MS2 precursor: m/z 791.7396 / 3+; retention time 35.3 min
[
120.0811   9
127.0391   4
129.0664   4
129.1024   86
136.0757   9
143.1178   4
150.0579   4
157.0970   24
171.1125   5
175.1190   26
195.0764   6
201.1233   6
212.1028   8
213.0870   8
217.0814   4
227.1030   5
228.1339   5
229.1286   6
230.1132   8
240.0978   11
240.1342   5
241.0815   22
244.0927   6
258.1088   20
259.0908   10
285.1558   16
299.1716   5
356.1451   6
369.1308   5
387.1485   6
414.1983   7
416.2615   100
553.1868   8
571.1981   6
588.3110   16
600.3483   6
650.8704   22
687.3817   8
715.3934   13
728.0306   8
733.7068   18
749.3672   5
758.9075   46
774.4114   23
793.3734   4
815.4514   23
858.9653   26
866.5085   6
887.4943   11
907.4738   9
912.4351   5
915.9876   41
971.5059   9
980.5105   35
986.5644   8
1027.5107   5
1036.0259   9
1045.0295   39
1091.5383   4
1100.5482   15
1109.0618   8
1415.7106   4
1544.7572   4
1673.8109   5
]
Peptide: GVQEENSLSETGRVLSVGDGIAR (0.99)
Modifications: none
Formula: C97H165N31O38
Calculated mass: 2372.1932 Da
Explained intensity: 83%
Bond coverage: 17 of 22
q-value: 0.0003
From protein: ATP synthase subunit alpha (AA0117_g3274, A0A177D9W8)
Residues: 58-80
Peak assignments:
[
120.0811   9 "none"
127.0391   4 "none"
129.0664   4 "none"
129.1024   86 "a2"
136.0757   9 "none"
143.1178   4 "GI-CO internal"
150.0579   4 "none"
157.0970   24 "b2"
171.1125   5 "GI internal"
175.1190   26 "y1"
195.0764   6 "none"
201.1233   6 "SL internal"
212.1028   8 "none"
213.0870   8 "none"
217.0814   4 "SE internal"
227.1030   5 "none"
228.1339   5 "VQ internal"
229.1286   6 "y2-NH3"
230.1132   8 "QE-CO internal"
240.0978   11 "QE-H2O internal"
240.1342   5 "none"
241.0815   22 "EE-H2O internal"
244.0927   6 "EN internal"
258.1088   20 "QE internal"
259.0908   10 "EE internal"
285.1558   16 "b3"
299.1716   5 "none"
356.1451   6 "none"
369.1308   5 "none"
387.1485   6 "QEE internal"
414.1983   7 "b4"
416.2615   100 "y4"
553.1868   8 "none"
571.1981   6 "none"
588.3110   16 "y6"
600.3483   6 "y12++"
650.8704   22 "y13++"
687.3817   8 "y7"
715.3934   13 "y14++"
728.0306   8 "none"
733.7068   18 "none"
749.3672   5 "none"
758.9075   46 "y15++"
774.4114   23 "y8"
793.3734   4 "none"
815.4514   23 "y16++"
858.9653   26 "y17++"
866.5085   6 "none"
887.4943   11 "y9"
907.4738   9 "y18-NH3++"
912.4351   5 "none"
915.9876   41 "y18++"
971.5059   9 "y19-H2O++"
980.5105   35 "y19++"
986.5644   8 "y10"
1027.5107   5 "none"
1036.0259   9 "y20-H2O++"
1045.0295   39 "y20++"
1091.5383   4 "b22-NH3++"
1100.5482   15 "y21-NH3++"
1109.0618   8 "y21++"
1415.7106   4 "none"
1544.7572   4 "none"
1673.8109   5 "none"
]

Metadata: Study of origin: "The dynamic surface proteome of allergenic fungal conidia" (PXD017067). The study profiles surface-exposed and secreted proteins of allergenic fungal conidia by trypsin shaving, comparing the Aspergillus fumigatus surface proteome across growth temperatures and germination stages, and extends the comparison to Alternaria alternata, Penicillium rubens and Cladosporium herbarum. The sample: organism: Alternaria alternata; material: resting conidia. Digestion: trypsin. The instrument was Q Exactive.